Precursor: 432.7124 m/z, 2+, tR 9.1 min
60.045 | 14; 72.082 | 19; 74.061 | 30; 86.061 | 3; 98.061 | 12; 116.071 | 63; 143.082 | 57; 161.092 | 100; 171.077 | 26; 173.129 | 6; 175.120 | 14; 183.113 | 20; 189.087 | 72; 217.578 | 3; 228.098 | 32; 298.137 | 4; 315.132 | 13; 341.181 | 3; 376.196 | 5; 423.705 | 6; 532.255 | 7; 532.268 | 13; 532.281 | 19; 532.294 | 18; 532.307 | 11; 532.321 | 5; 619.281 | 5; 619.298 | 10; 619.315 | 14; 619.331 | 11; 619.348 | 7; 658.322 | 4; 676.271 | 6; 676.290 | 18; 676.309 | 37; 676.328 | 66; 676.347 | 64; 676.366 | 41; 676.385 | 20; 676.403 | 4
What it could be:
  STGSVGSNR - 0.99
PTMs: none; Cleavages seen: 5 of 8; Neutral mass: 863.410 Da; Order not shown by the fragments: S1-T2, V5-G6, S7-N8
Assignments:
161.09  a2
189.09  b2
676.35  y7
228.10  b3-H2O
74.06  imm. T
171.08  b2-H2O
532.28  y5
72.08  imm. V
60.05  a1
619.32  y6
175.12  y1
315.13  b4-H2O
423.71  parent-H2O++
376.20  y3
658.32  y7-H2O

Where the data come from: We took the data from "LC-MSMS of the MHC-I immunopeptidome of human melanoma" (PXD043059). The sample analysed here came from Homo sapiens. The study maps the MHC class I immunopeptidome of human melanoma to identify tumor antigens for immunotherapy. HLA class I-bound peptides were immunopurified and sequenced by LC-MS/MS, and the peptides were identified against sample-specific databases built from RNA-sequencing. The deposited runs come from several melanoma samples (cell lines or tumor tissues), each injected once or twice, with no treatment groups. Sample details: extract: MHC class I immunoprecipitated peptides. The workflow contained no protease digestion step. Instrument = orbitrap.